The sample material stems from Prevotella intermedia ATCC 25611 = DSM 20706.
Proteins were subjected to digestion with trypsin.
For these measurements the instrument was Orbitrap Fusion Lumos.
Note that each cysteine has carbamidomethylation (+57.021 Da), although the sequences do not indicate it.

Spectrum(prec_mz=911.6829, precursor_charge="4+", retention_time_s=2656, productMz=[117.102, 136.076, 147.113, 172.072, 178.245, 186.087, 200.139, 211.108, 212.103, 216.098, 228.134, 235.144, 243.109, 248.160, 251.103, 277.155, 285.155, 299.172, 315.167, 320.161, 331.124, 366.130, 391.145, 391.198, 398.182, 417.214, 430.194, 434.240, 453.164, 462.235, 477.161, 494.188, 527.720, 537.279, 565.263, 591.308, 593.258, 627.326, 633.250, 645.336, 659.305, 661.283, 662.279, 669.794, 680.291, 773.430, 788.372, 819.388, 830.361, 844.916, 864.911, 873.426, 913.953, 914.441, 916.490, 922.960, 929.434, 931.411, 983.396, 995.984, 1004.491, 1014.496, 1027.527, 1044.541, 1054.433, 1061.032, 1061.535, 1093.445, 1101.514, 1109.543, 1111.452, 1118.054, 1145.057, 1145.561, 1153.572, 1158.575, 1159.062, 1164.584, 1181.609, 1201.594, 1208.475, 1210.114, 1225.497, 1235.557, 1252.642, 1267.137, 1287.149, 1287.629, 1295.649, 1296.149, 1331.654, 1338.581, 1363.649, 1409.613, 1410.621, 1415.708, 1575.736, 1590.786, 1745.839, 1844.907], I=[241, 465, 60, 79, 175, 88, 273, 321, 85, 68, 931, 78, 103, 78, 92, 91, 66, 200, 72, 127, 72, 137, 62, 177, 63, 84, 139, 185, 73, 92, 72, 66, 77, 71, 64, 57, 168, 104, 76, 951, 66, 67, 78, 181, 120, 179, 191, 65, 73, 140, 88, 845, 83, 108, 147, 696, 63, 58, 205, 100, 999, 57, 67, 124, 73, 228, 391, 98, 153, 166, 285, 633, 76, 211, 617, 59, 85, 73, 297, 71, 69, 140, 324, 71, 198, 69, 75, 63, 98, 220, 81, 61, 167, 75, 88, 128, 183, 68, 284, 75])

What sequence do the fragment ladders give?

The precursor at m/z 911.6829 with charge 4+ has a neutral mass of 3642.702 Da.

The y ions, taken from the C-terminus, build up from water plus a proton (19.018):
y1 147.113: +128.095 = K
y2 248.160: +101.047 = T
y3 434.240: +186.080 = W
y5 645.336: +211.096 = perhaps N + P (order unknown)
y6 773.430: +128.094 = K
y7 916.490: +143.060 = E(+14.02)
y8 1044.541: +128.051 = Q
y9 1181.609: +137.068 = H
y10 1252.642: +71.033 = A
y11 1415.708: +163.066 = Y
y12 1575.736: +160.028 = C(+57.02)
y14 1745.839: +170.103 = perhaps A + V, or G + L/I (order unknown)
y15 1844.907: +99.068 = V
The last y ion falls 1798.80 short of MH+, which corresponds to an unread stretch

b series, N-terminal end first, starting from the mass of a proton (1.007):
b2 228.134: +227.127 = perhaps A + R, or L/I + N, or Q + V (order unknown)
b3 315.167: +87.033 = S
b4 430.194: +115.027 = D
b5 593.258: +163.064 = Y
b6 680.291: +87.033 = S
b ion 983.396: +303.105 = an unread stretch
b ion 1054.433: +71.037 = A
b ion 1111.452: +57.019 = G
b ion 1225.497: +114.045 = N
b ion 1338.581: +113.084 = L/I
b ion 1409.613: +71.032 = A

The complement of y 1844.907 lies 390.20 from b 1409.613: an unread stretch

Putting the steps together: <gap 227.127>SDYS<gap 303.105>AGNLA<gap 390.20>V<gap 170.103>CYAHQE(+14.02)K<gap 211.096>WTK. This is not a full sequence. Leu and Ile weigh the same, so both are written L.

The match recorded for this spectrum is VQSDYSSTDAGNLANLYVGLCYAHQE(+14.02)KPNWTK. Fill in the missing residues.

VQ weighs 227.127, for the gap of 227.127.
STD weighs 303.107, for the gap of 303.105.
NLY weighs 390.190, for the gap of 390.20.
GL weighs 170.106, for the gap of 170.103.
PN weighs 211.096, for the gap of 211.096.
Peptide mass: 3642.705 Da (calculated).

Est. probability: 90%
Peaks accounted for: 1004.491: y(16)++, 645.336: y(5), 228.134: b(2), 873.426: y(14)++, 922.960: y(15)++, 1118.054: y(18)++, 1153.572: y(19)++, 136.076: Imm-Y, 1061.535: y(17)++ iso1, 1225.497: b(12), 211.108: b(2)-NH3, 1181.609: y(9), 1111.452: b(11), 1745.839: y(14), 200.139: a(2), 1061.032: y(17)++, 1296.149: y(22)++ iso1, 983.396: b(9), 299.172: internal NLA, 1252.642: y(10), 788.372: y(12)++, 434.240: y(3), 1575.736: y(12), 773.430: y(6), 391.198: internal NLY, 593.258: b(5), 1109.543: y(18)-NH3++, 916.490: y(7), 844.916: y(13)++, 1210.114: y(20)++, 430.194: b(4), 366.130: internal SDY, 1415.708: y(11), 320.161: internal YVG, 1044.541: y(8), 680.291: b(6), 914.441: y(15)-NH3++, 627.326: y(5)-H2O, 243.109: internal AGN, 995.984: y(16)-NH3++, 1093.445: b(11)-H2O, 1295.649: y(22)++, 251.103: internal YS, 462.235: internal ANLY, 277.155: internal LY, 186.087: internal AN, 864.911: y(14)-NH3++, 1410.621: b(14) iso1, 212.103: internal PN, 417.214: y(3)-NH3, 913.953: y(15)-H2O++, 172.072: internal GN, 662.279: b(6)-H2O, 248.160: y(2), 1145.057: y(19)-NH3++, 1844.907: y(15), 1409.613: b(14), 453.164: internal SDYS, 1164.584: y(9)-NH3, 1054.433: b(10), 331.124: internal QSD, 315.167: b(3), 537.279: internal HQE(+14.02)K, 1201.594: y(20)-NH3++, 1267.137: y(21)++, 1208.475: b(12)-NH3, 216.098: internal QS, 1027.527: y(8)-NH3, 494.188: internal QSDY, 285.155: internal GNL, 565.263: a(5), 398.182: internal PNW, 391.145: internal SSTD, 1338.581: b(13), 147.113: y(1), 591.308: y(9)++